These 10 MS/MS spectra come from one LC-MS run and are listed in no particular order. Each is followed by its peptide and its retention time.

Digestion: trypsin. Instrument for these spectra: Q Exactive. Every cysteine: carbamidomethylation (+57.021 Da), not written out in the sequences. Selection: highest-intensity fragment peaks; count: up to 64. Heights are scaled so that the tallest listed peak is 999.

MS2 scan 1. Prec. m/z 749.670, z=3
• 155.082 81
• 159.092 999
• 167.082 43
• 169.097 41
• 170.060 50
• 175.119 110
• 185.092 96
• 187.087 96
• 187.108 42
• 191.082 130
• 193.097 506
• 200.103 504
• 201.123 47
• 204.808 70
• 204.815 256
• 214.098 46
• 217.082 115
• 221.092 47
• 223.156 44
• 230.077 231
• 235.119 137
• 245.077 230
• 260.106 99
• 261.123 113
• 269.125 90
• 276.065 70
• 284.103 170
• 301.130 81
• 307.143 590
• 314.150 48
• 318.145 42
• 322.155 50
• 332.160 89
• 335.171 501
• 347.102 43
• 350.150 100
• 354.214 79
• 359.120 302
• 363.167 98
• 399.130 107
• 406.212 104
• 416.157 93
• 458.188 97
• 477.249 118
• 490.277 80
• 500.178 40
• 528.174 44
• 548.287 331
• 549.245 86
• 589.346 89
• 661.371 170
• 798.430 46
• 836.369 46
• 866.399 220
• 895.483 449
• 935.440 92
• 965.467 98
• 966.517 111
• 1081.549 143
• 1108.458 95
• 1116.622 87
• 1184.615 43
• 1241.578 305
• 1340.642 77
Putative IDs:
#1 AAGYWNDEVCDAPHIAAVCK - 99%
Interpreted peaks: 307.143 = y2; 406.212 = y3; 477.249 = y4; 548.287 = y5; 661.371 = y6; 798.430 = y7; 895.483 = y8; 966.517 = y9; 1081.549 = y10; 1241.578 = y11; 1340.642 = y12; 200.103 = b3; 363.167 = b4; 549.245 = b5; 335.171 = a4; 169.097 = int. AP; 193.097 = int. GY-CO; 217.082 = int. DE-CO; 221.092 = int. GY; 230.077 = int. ND; 235.119 = int. PH; 245.077 = int. DE; 260.106 = int. VC; 276.065 = int. CD; 301.130 = int. WN; 322.155 = int. YW-CO; 347.102 = int. CDA; 350.150 = int. YW; 359.120 = int. NDE; 416.157 = int. WND; 458.188 = int. NDEV; 490.277 = int. PHIAA; 589.346 = int. PHIAAV; 159.092 = imm W
RT (min): 64.7

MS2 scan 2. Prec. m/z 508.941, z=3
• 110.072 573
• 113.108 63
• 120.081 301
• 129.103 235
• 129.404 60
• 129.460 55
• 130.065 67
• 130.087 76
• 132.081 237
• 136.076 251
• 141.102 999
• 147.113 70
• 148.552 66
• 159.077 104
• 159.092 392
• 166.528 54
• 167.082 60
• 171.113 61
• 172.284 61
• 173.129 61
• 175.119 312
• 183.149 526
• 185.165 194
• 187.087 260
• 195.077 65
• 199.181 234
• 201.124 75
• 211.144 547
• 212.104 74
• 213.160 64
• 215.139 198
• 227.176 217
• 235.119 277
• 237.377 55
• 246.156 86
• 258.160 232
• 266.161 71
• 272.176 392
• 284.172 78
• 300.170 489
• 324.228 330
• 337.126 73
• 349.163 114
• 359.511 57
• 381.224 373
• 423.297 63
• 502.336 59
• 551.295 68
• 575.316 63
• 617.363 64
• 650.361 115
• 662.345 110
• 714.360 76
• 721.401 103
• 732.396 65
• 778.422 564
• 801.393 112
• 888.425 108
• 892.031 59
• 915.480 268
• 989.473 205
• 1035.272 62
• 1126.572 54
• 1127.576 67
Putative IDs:
#1 IWVPNHGAVNVYR - 99%
Interpreted peaks: 175.119 = y1; 551.295 = y4; 650.361 = y5; 721.401 = y6; 778.422 = y7; 915.480 = y8; 1126.572 = y10; 300.170 = b2; 381.224 = b3-H2O; 272.176 = a2; 349.163 = int. PNH; 110.072 = imm H; 136.076 = imm Y; 159.092 = imm W; 1127.576 = y10 M+1
RT (min): 57.8

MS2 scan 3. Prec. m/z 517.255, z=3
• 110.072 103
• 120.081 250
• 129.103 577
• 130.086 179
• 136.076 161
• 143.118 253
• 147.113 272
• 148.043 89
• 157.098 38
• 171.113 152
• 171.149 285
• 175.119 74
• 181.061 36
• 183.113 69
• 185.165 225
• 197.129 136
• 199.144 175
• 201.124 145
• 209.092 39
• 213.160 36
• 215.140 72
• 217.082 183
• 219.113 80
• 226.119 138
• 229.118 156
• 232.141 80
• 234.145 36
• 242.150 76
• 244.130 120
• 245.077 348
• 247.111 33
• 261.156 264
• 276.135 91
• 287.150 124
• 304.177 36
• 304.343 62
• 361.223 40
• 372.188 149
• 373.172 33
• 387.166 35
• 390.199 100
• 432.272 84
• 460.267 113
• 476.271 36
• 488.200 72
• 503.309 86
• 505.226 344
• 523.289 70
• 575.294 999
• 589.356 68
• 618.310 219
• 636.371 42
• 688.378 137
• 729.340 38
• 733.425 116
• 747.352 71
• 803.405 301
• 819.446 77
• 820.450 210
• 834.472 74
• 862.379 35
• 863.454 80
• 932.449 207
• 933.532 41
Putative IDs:
#1 FRGVDIDELDENK - 99%
Interpreted peaks: 147.113 = y1; 261.156 = y2; 390.199 = y3; 505.226 = y4; 618.310 = y5; 747.352 = y6; 862.379 = y7; 304.177 = b2; 460.267 = b4; 575.294 = b5; 688.378 = b6; 803.405 = b7; 932.449 = b8; 129.103 = y1-H2O; 130.086 = y1-NH3; 244.130 = y2-NH3; 372.188 = y3-H2O; 373.172 = y3-NH3; 488.200 = y4-NH3; 729.340 = y6-H2O; 287.150 = b2-NH3; 432.272 = a4; 157.098 = int. GV; 201.124 = int. DI-CO; 217.082 = int. DE-CO; 229.118 = int. DI; 245.077 = int. DE; 120.081 = imm F
RT (min): 60.1

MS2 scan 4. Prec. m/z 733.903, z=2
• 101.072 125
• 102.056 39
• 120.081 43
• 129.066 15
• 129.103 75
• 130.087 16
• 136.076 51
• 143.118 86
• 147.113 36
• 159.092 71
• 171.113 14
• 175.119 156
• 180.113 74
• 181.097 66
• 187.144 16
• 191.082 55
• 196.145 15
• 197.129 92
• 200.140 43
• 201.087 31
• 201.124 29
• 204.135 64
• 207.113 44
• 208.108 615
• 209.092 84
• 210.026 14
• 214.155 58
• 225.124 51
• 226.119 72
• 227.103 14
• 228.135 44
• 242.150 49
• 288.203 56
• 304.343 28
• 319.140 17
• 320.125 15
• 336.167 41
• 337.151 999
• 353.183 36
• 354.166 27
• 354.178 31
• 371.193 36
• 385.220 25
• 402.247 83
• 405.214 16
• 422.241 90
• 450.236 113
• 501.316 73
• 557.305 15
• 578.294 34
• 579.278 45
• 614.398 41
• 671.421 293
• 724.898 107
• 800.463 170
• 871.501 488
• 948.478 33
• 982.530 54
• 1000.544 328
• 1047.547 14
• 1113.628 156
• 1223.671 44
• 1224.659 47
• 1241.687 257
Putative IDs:
#1 QPQLEAEGLVNLR - 99%
Interpreted peaks: 175.119 = y1; 288.203 = y2; 402.247 = y3; 501.316 = y4; 614.398 = y5; 671.421 = y6; 800.463 = y7; 871.501 = y8; 1000.544 = y9; 1113.628 = y10; 1241.687 = y11; 226.119 = b2; 354.178 = b3; 385.220 = y3-NH3; 982.530 = y9-H2O; 1223.671 = y11-H2O; 1224.659 = y11-NH3; 208.108 = b2-H2O; 209.092 = b2-NH3; 336.167 = b3-H2O; 337.151 = b3-NH3; 450.236 = b4-NH3; 578.294 = b5-H2O; 579.278 = b5-NH3; 948.478 = b9-H2O; 1047.547 = b10-H2O; 101.072 = a1; 724.898 = prec-H2O^2+; 143.118 = int. GL-CO; 171.113 = int. GL; 200.140 = int. NL-CO; 201.087 = int. EA; 214.155 = int. QL-CO; 228.135 = int. NL; 242.150 = int. QL; 353.183 = int. QLE-H2O; 371.193 = int. QLE; 102.056 = imm E
RT (min): 69.9

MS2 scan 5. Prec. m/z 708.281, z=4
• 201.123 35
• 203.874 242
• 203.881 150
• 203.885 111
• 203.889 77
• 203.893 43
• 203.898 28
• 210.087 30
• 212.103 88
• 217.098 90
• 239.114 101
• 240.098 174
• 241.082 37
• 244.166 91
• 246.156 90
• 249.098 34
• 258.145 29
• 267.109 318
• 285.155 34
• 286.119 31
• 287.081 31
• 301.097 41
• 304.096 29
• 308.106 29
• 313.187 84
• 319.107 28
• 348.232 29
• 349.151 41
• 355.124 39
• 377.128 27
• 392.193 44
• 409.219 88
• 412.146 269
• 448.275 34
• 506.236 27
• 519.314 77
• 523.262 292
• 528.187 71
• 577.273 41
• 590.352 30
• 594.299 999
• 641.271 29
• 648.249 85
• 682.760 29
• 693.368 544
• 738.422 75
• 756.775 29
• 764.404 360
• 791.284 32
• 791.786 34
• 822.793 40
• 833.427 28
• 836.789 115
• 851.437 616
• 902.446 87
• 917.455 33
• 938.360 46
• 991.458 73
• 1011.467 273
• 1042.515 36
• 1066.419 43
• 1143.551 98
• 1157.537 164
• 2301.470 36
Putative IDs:
#1 HETCLCHQGGDCGCFCSAVANYAR - 99%
Interpreted peaks: 246.156 = y2; 409.219 = y3; 523.262 = y4; 594.299 = y5; 693.368 = y6; 764.404 = y7; 851.437 = y8; 1011.467 = y9; 506.236 = y9^2+; 267.109 = b2; 528.187 = b4; 641.271 = b5; 938.360 = b7; 1066.419 = b8; 648.249 = b11^2+; 756.775 = b13^2+; 836.789 = b14^2+; 392.193 = y3-NH3; 577.273 = y5-NH3; 833.427 = y8-H2O; 249.098 = b2-H2O; 239.114 = a2; 258.145 = int. SAV; 285.155 = int. VAN; 301.097 = int. CSA-H2O; 308.106 = int. CF; 319.107 = int. CSA; 349.151 = int. ANY
RT (min): 55.4

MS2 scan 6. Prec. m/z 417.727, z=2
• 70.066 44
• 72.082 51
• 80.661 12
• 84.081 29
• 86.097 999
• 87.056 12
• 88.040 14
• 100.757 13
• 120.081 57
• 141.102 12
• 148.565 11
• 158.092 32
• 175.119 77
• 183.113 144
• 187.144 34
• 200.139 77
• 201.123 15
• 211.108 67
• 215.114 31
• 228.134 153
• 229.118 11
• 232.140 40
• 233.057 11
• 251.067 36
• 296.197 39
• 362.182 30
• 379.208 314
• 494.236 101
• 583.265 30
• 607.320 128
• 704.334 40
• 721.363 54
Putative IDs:
#1 LNLDFGR - 99%
Interpreted peaks: 175.119 = y1; 232.140 = y2; 379.208 = y3; 494.236 = y4; 607.320 = y5; 721.363 = y6; 228.134 = b2; 158.092 = y1-NH3; 215.114 = y2-NH3; 362.182 = y3-NH3; 704.334 = y6-NH3; 211.108 = b2-NH3; 200.139 = a2; 201.123 = int. LD-CO; 229.118 = int. LD; 86.097 = imm L/I; 87.056 = imm N; 88.040 = imm D; 120.081 = imm F
RT (min): 61.6

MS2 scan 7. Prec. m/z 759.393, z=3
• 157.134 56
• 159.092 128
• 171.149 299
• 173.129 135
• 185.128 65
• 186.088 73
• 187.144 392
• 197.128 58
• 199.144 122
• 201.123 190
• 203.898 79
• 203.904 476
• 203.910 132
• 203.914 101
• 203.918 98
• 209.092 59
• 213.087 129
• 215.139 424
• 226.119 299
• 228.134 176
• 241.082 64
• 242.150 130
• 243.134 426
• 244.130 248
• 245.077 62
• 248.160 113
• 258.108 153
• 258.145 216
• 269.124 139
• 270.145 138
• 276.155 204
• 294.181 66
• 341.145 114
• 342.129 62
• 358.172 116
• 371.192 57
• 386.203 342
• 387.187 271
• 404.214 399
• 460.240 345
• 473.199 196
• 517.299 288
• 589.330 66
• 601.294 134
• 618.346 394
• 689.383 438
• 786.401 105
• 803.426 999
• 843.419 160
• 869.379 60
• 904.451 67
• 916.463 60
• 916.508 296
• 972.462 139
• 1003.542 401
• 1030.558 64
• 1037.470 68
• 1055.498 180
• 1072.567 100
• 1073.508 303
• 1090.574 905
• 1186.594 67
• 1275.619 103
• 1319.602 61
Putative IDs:
#1 DKNDKLEETISSLNATIQEK - 99%
Interpreted peaks: 276.155 = y2; 404.214 = y3; 517.299 = y4; 618.346 = y5; 689.383 = y6; 803.426 = y7; 916.508 = y8; 1003.542 = y9; 1090.574 = y10; 244.130 = b2; 358.172 = b3; 473.199 = b4; 601.294 = b5; 843.419 = b7; 972.462 = b8; 1073.508 = b9; 1186.594 = b10; 258.145 = y2-H2O; 386.203 = y3-H2O; 387.187 = y3-NH3; 786.401 = y7-NH3; 1072.567 = y10-H2O; 226.119 = b2-H2O; 341.145 = b3-NH3; 1055.498 = b9-H2O; 173.129 = int. IS-CO; 186.088 = int. NA; 187.144 = int. TI-CO; 197.128 = int. TI-H2O; 201.123 = int. IS; 215.139 = int. TI; 228.134 = int. LN; 242.150 = int. IQ; 243.134 = int. LE; 258.108 = int. QE; 371.192 = int. IQE
RT (min): 76.0

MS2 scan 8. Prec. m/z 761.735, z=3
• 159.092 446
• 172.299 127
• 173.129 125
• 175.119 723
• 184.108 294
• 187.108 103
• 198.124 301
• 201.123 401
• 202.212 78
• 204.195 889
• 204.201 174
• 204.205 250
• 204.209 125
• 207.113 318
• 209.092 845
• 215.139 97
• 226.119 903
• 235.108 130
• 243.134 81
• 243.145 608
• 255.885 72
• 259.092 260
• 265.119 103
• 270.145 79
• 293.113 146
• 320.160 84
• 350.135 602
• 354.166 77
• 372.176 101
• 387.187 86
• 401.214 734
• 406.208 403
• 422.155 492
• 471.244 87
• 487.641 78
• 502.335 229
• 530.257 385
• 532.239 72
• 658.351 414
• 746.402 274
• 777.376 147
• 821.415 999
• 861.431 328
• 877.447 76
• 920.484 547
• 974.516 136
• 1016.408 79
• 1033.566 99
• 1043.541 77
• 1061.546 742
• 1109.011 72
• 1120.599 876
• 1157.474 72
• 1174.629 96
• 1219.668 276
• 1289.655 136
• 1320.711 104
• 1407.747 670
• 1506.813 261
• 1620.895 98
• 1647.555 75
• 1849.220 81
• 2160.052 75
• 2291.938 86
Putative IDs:
#1 NKYEEIVSTVSLVYKEPER - 99%
Interpreted peaks: 175.119 = y1; 401.214 = y3; 530.257 = y4; 658.351 = y5; 821.415 = y6; 920.484 = y7; 1033.566 = y8; 1120.599 = y9; 1219.668 = y10; 1320.711 = y11; 1407.747 = y12; 1506.813 = y13; 243.145 = b2; 406.208 = b3; 777.376 = b6; 226.119 = b2-NH3; 173.129 = int. TV-CO; 187.108 = int. VS; 201.123 = int. TV; 215.139 = int. EI-CO; 243.134 = int. EI; 259.092 = int. EE; 265.119 = int. YE-CO; 293.113 = int. YE; 354.166 = int. EEI-H2O; 372.176 = int. EEI; 422.155 = int. YEE; 471.244 = int. EEIV
RT (min): 75.8

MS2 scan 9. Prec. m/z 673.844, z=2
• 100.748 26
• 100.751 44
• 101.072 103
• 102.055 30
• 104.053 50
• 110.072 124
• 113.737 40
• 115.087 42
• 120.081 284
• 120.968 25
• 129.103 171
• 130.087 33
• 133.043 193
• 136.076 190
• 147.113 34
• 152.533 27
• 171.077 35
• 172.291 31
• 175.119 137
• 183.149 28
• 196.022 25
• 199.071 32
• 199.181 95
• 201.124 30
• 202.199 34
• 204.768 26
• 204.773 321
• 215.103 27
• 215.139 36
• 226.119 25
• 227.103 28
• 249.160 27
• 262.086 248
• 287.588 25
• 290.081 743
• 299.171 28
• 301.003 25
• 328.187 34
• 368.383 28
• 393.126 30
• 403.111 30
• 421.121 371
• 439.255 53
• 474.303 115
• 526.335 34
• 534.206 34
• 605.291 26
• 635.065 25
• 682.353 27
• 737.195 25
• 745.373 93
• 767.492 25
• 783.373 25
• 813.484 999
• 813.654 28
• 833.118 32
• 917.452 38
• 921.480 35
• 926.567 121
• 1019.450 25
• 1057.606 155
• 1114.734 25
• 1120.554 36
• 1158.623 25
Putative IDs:
#1 CEMIPLEVVTR - 99%
Interpreted peaks: 175.119 = y1; 474.303 = y4; 813.484 = y7; 926.567 = y8; 1057.606 = y9; 290.081 = b2; 421.121 = b3; 534.206 = b4; 403.111 = b3-H2O; 133.043 = a1; 262.086 = a2; 393.126 = a3; 201.124 = int. VT; 328.187 = int. EVV; 439.255 = int. PLEV; 102.055 = imm E; 104.053 = imm M
RT (min): 76.6

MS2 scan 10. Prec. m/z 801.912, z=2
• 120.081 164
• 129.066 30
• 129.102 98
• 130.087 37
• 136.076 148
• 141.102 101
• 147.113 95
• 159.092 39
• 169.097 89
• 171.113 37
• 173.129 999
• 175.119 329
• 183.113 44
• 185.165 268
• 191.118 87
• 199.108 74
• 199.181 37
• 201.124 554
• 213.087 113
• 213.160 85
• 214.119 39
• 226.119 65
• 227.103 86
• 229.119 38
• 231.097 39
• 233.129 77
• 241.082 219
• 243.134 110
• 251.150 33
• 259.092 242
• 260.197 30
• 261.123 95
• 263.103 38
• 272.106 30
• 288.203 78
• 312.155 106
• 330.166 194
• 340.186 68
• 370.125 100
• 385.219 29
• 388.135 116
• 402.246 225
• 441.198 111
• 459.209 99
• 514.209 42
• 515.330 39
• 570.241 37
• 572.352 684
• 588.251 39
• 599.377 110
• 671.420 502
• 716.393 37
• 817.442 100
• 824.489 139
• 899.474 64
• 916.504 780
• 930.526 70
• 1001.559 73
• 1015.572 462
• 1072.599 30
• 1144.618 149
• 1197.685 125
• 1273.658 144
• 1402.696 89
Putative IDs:
#1 SLEEEVNMVGINLR - 99%
Interpreted peaks: 175.119 = y1; 288.203 = y2; 402.246 = y3; 515.330 = y4; 572.352 = y5; 671.420 = y6; 916.504 = y8; 1015.572 = y9; 1144.618 = y10; 1273.658 = y11; 1402.696 = y12; 201.124 = b2; 330.166 = b3; 459.209 = b4; 588.251 = b5; 385.219 = y3-NH3; 899.474 = y8-NH3; 183.113 = b2-H2O; 312.155 = b3-H2O; 441.198 = b4-H2O; 570.241 = b5-H2O; 173.129 = a2; 171.113 = int. GI; 214.119 = int. VN; 229.119 = int. EV; 231.097 = int. EE-CO; 241.082 = int. EE-H2O; 243.134 = int. LE; 259.092 = int. EE; 370.125 = int. EEE-H2O; 388.135 = int. EEE
RT (min): 82.2